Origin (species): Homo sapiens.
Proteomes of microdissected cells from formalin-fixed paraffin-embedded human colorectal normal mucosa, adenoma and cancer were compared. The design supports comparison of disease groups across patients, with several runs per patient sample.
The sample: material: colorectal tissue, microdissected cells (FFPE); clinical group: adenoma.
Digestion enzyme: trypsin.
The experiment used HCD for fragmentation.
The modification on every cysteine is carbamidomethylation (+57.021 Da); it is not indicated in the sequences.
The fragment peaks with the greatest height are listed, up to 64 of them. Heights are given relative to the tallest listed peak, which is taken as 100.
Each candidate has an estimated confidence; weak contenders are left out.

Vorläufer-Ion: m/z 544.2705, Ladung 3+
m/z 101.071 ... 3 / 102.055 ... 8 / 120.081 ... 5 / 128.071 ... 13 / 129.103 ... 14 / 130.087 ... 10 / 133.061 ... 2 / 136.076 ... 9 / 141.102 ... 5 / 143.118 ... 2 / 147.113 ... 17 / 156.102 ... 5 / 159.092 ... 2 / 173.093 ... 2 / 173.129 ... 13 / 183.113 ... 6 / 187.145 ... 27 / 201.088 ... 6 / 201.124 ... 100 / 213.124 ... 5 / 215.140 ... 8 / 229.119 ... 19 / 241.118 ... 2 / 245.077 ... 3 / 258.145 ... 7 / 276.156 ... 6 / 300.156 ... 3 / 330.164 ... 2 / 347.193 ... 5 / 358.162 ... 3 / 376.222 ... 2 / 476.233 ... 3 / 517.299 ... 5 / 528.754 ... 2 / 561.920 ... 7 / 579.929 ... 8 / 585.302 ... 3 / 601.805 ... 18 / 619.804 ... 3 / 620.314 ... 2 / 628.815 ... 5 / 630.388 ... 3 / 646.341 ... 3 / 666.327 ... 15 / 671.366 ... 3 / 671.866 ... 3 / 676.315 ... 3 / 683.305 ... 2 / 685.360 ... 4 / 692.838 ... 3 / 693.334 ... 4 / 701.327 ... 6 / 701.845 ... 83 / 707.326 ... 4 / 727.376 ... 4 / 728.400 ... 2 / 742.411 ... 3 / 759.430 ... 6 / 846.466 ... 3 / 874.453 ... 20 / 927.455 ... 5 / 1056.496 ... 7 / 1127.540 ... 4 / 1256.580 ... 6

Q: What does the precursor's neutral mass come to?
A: The expression (m/z − 1.00728) × 3 evaluates to 1629.790 Da.

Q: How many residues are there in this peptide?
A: Residues: 14.

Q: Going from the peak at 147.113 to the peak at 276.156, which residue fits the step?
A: That is a gap of 129.043, so it matches glutamate (E) (residue mass 129.043).

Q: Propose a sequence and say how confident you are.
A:
1) DIAELRQEAEEAEK (99%)

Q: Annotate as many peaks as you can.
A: [(101.071, "imm(Q)"), (102.055, "imm(E)"), (129.103, "y1-H2O"), (130.087, "y1-NH3"), (147.113, "y1"), (173.093, "internal AE-CO"), (201.088, "internal AE"), (201.124, "a2"), (229.119, "b2"), (258.145, "y2-H2O"), (276.156, "y2"), (300.156, "b3"), (330.164, "y3-NH3"), (347.193, "y3"), (476.233, "y4"), (601.805, "y10++"), (666.327, "y11++"), (676.315, "y6"), (692.838, "y12-H2O++"), (693.334, "y12-NH3++"), (701.845, "y12++")]

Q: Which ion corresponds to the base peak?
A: Ion a2 is the peak at m/z 201.124: the first 2 residues (DI), charge 1+, minus CO.